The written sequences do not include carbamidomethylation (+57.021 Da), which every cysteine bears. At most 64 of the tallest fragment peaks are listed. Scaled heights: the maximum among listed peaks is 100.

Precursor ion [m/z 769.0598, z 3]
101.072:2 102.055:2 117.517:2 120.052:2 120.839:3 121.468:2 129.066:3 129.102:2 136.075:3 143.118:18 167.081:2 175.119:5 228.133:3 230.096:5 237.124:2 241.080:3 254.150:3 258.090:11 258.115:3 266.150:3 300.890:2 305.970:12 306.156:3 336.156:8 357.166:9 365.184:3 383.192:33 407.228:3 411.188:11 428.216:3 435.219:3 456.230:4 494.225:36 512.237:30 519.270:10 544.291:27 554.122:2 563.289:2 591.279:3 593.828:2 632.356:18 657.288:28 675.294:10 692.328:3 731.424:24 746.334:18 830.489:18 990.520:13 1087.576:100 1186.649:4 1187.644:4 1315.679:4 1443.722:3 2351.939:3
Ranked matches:
* QEGITYAVGAEVPCVVLNVMR, probability 0.99
Mods: only the fixed ones
Formula: C100H165N27O31S2
Error: -1.3 ppm
Explained intensity: 66%
Cleavages seen: 13 of 20
Protein match: Ferredoxin/flavodoxin oxidoreductase,alpha subunit (CD630_01160, Q18CK8)
Measured neutral mass: 2304.158 Da
Residues the ladder does not order: Q1-I4, T5-Y6, A7-V8, G9-A10, N18-V19
Assigned peaks:
101.072 2 a1
102.055 2 immonium E
117.517 2 unknown
120.052 2 unknown
120.839 3 unknown
121.468 2 unknown
129.066 3 int GA
129.102 2 unknown
136.075 3 immonium Y
143.118 18 unknown
167.081 2 unknown
175.119 5 y1
228.133 3 int LN
230.096 5 int PC-CO
237.124 2 unknown
241.080 3 b2-NH3
254.150 3 unknown
258.090 11 int PC
258.115 3 unknown
266.150 3 unknown
300.890 2 unknown
305.970 12 unknown
306.156 3 y2
336.156 8 int TYA
357.166 9 unknown
365.184 3 unknown
383.192 33 unknown
407.228 3 unknown
411.188 11 b4-NH3
428.216 3 b4
435.219 3 unknown
456.230 4 int VPCV
494.225 36 unknown
512.237 30 b5-NH3
519.270 10 y4
544.291 27 y9²⁺
554.122 2 unknown
563.289 2 unknown
591.279 3 unknown
593.828 2 y10²⁺
632.356 18 y5
657.288 28 unknown
675.294 10 b6-NH3
692.328 3 b6
731.424 24 y6
746.334 18 b7-NH3
830.489 18 y7
990.520 13 y8
1087.576 100 y9
1186.649 4 y10
1187.644 4 y10 13C
1315.679 4 y11
1443.722 3 y13
2351.939 3 unknown

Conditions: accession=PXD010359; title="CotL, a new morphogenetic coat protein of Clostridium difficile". Sampled organism(s): Clostridioides difficile 630. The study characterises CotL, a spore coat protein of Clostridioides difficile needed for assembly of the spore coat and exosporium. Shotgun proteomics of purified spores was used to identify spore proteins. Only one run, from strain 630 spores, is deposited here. The sample: strain: 630; material: spores; extract: total spore proteins, urea 8 M. The proteins underwent trypsin digestion. Instrument = Q Exactive HF; fragmentation = HCD.